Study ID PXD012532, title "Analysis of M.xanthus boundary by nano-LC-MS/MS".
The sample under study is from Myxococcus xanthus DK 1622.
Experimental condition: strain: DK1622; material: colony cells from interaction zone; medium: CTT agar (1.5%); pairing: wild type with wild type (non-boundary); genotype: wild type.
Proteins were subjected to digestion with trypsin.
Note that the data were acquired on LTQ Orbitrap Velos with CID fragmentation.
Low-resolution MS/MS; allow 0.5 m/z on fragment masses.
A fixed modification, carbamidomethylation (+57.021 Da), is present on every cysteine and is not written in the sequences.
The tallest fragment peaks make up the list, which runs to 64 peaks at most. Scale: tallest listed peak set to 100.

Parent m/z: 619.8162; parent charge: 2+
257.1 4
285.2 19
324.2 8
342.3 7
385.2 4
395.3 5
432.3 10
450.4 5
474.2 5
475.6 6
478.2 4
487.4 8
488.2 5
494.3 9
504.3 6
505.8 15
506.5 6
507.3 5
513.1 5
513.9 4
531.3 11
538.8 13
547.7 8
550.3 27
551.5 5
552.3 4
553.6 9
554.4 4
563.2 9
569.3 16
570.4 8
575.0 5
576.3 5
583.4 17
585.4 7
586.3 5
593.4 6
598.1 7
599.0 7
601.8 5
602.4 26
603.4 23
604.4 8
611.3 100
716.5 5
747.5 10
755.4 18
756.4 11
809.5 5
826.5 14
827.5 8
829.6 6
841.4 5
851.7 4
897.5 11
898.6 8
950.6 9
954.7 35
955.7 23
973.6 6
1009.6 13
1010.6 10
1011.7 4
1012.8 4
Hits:
  EVLAAWHQER (high)
PTMs: none | Monoisotopic mass: 1237.6204 Da | Matched intensity: 22% | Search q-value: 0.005 | Measured neutral mass: 1237.618 Da | Order taken from the database: E1-V2, Q8-R10
Peak identities: 432.3 y3; 569.3 y4; 755.4 y5; 826.5 y6; 897.5 y7; 1010.6 y8; 505.8 y8++; 342.3 b3; 809.5 y6-NH3; 324.2 b3-H2O; 395.3 b4-H2O; 570.4 y4 13C; 756.4 y5 13C; 827.5 y6 13C; 1011.7 y8 13C